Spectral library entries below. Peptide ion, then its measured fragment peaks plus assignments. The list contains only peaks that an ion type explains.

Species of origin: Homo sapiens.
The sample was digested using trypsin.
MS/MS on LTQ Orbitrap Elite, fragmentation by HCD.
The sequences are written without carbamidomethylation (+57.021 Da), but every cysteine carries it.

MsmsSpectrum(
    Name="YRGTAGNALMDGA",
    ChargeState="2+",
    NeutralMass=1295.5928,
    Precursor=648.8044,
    msms=[(136.0756, 4, "Imm-Y"), (145.0611, 7, "int(DG-CO)"), (147.0762, 22, "y2"), (157.1328, 2, "int(AL-CO)"), (173.0556, 21, "int(DG)"), (185.1280, 3, "int(AL)"), (217.1360, 6, "int(LM-CO)"), (219.0789, 5, "int(MD-CO)"), (243.1081, 3, "int(AGN)"), (244.0924, 15, "y3-H2O"), (245.1322, 3, "int(LM)"), (247.0748, 20, "int(MD)"), (262.1031, 19, "y3"), (303.1439, 4, "b2-NH3"), (304.0964, 8, "int(MDG)"), (320.1700, 3, "b2"), (352.1612, 8, "b7-NH3²⁺"), (360.1604, 5, "int(LMD)"), (360.6725, 8, "b7²⁺"), (375.1324, 8, "y4-H2O"), (387.1864, 3, "b8-H2O²⁺"), (387.6797, 13, "b8-NH3²⁺"), (393.1434, 10, "y4"), (396.1935, 19, "b8²⁺"), (444.2220, 3, "b9-NH3²⁺"), (452.7332, 2, "b9²⁺"), (478.2378, 2, "b4"), (521.2797, 3, "a5"), (549.2753, 5, "b5"), (606.2985, 5, "b6"), (692.3476, 4, "a7"), (703.3175, 3, "b7-NH3"), (720.3425, 34, "b7"), (763.3832, 39, "a8"), (774.3516, 5, "b8-NH3"), (791.3784, 100, "b8"), (876.4670, 52, "a9"), (887.4374, 5, "b9-NH3"), (904.4624, 73, "b9"), (1007.5087, 28, "a10"), (1035.5034, 24, "b10"), (1150.5306, 12, "b11")]
)
Confidence: 0.99